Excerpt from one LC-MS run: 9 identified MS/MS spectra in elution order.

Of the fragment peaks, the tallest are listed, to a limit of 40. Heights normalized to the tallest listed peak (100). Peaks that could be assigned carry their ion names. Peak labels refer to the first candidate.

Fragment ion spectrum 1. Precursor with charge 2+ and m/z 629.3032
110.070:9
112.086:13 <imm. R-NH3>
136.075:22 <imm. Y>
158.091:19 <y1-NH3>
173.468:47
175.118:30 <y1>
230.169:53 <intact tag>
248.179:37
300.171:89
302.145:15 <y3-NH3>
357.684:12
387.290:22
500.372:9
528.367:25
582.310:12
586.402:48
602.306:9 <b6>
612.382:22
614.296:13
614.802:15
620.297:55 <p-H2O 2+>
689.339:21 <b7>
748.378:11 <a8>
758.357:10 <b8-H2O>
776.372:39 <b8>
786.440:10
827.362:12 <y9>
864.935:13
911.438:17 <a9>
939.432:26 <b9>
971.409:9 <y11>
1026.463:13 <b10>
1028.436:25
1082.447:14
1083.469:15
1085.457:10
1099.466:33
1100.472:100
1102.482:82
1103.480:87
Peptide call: (tmt)-GGSGGGSSYSGR 99%
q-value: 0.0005; Order not shown by the fragments: G2-S3

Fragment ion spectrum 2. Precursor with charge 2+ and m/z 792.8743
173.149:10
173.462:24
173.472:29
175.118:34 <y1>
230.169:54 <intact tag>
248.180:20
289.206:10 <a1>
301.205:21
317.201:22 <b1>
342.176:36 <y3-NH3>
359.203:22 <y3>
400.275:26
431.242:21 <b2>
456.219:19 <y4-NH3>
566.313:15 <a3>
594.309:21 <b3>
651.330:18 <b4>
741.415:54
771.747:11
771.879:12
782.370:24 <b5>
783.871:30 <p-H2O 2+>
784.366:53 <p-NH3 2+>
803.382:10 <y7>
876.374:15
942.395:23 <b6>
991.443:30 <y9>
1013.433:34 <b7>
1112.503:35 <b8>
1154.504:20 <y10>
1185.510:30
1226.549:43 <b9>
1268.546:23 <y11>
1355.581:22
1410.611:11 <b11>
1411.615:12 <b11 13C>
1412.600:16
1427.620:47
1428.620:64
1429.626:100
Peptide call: (tmt)-SNYGMC(cam)AVNPSR 99%
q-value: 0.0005; Order not shown by the fragments: P10-S11

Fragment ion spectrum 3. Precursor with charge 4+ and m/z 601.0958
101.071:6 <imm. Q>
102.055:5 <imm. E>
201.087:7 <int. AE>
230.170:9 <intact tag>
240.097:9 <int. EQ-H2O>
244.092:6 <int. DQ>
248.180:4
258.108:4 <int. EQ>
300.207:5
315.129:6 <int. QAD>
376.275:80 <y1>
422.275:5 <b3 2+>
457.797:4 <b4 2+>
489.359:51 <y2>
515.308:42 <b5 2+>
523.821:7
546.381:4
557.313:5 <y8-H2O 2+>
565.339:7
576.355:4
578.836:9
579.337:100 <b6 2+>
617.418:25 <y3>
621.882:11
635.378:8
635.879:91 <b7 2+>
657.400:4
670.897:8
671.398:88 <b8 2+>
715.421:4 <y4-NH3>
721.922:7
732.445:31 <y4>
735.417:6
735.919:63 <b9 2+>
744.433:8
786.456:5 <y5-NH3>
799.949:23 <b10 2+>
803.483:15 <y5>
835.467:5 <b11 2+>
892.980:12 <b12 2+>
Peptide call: (tmt)-K(tmt)QQADQLAEQADQLK(tmt) 99%
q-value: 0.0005; Order not shown by the fragments: K1-Q3

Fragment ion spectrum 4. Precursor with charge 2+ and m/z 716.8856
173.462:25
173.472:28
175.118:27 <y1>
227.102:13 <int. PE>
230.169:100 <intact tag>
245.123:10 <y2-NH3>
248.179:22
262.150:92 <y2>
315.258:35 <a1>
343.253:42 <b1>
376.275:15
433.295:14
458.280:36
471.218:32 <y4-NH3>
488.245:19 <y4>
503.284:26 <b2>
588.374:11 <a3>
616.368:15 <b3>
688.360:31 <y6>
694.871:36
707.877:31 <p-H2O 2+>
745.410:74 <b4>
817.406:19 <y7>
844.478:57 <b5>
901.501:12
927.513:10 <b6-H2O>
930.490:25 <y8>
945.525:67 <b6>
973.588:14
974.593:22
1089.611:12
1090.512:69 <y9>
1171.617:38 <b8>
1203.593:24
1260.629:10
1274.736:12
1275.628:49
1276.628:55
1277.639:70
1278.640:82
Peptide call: (tmt)-LC(cam)IEVTPESR 99%
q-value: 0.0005; Order not shown by the fragments: P7-E8

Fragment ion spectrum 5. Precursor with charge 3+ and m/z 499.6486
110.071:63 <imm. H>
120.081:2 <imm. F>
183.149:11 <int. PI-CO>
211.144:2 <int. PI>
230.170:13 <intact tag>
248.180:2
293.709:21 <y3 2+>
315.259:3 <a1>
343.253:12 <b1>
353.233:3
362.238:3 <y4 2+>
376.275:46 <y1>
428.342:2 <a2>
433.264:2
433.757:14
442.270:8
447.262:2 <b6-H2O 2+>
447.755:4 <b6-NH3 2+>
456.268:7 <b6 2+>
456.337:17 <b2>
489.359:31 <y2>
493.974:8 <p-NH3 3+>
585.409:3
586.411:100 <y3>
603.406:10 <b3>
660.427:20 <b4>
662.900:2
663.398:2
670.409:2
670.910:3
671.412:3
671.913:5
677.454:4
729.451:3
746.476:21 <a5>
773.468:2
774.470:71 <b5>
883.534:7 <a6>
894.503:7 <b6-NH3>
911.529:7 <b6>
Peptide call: (tmt)-LIFGNHPIK(tmt) 99%
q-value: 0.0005; Order not shown by the fragments: none

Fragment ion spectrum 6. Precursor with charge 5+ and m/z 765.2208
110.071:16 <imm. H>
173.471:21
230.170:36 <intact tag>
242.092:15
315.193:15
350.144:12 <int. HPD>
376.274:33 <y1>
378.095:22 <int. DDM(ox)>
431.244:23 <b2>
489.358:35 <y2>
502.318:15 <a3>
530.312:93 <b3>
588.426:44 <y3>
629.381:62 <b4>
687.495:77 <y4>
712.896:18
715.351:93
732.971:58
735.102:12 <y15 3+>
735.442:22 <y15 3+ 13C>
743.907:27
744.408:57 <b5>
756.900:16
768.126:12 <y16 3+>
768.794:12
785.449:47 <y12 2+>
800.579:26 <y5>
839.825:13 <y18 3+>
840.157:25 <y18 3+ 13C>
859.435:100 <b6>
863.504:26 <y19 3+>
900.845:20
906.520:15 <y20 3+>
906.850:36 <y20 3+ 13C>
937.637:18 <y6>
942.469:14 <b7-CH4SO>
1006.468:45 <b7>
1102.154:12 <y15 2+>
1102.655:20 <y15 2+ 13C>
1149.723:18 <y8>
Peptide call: (tmt)-SNVVDDM(ox)VEANTVLYK(tmt)PGEHPDHIVVIK(tmt) 99%
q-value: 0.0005; Order not shown by the fragments: S1-N2, N11-T12, L14-K16, P17-H20, P21-D22

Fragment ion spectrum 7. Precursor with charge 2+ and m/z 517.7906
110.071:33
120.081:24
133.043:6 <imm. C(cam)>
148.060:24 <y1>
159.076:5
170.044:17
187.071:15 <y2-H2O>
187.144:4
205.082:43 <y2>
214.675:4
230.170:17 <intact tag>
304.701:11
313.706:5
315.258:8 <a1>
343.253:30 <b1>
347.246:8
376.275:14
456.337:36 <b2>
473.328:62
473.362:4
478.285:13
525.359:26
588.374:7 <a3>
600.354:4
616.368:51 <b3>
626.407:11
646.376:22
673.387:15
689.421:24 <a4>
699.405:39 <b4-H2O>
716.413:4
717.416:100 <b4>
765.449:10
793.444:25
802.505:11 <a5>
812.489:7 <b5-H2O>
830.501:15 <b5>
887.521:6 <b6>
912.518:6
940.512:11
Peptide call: (tmt)-IIC(cam)TIGE 99%
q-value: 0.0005; Order not shown by the fragments: none

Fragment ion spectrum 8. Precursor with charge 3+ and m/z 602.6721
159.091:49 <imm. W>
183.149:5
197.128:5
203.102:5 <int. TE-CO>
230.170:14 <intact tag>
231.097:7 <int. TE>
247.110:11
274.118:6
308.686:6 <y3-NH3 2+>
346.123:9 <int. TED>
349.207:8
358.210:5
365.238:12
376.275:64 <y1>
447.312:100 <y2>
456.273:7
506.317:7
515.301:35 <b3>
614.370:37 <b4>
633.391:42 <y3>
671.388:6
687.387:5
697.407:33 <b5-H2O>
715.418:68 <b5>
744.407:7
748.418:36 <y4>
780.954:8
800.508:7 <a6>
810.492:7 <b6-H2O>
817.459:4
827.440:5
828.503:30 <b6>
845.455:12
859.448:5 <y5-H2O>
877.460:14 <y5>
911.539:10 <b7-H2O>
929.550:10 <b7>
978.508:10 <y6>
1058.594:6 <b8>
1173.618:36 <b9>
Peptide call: (tmt)-LGDVTLTEDWAK(tmt) 99%
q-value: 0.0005; Order not shown by the fragments: L1-D3

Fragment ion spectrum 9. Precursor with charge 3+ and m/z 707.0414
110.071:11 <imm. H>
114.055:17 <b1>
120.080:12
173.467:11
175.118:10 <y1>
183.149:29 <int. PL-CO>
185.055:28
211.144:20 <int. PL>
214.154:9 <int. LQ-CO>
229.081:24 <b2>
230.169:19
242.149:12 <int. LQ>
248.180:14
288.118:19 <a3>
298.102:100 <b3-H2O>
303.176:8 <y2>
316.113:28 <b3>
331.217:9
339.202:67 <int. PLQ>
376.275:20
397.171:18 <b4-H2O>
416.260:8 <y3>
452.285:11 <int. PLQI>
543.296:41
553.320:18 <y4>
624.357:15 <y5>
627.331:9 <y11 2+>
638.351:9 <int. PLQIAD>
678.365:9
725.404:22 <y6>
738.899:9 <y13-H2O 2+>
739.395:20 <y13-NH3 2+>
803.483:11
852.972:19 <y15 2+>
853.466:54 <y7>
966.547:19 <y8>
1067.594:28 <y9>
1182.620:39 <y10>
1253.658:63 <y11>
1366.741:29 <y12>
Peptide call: (ac)-ADSVPLQIADTIQTAHIQR 99%
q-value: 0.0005; Order not shown by the fragments: P5-Q7

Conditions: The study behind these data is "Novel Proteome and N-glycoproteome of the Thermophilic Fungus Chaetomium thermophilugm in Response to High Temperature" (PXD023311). Species: Thermochaetoides thermophila. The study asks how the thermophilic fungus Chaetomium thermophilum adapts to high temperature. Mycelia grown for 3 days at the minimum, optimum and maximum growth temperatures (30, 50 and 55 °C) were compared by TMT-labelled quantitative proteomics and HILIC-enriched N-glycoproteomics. The sample: strain: CGMCC 3.17990; material: mycelium; medium: CCM medium; time: 3 days growth; temperature: 30, 50 and 55 °C mixed in one TMT set; fraction: 16. The peptides come from proteins digested with trypsin. Measured on Q Exactive Plus (HCD).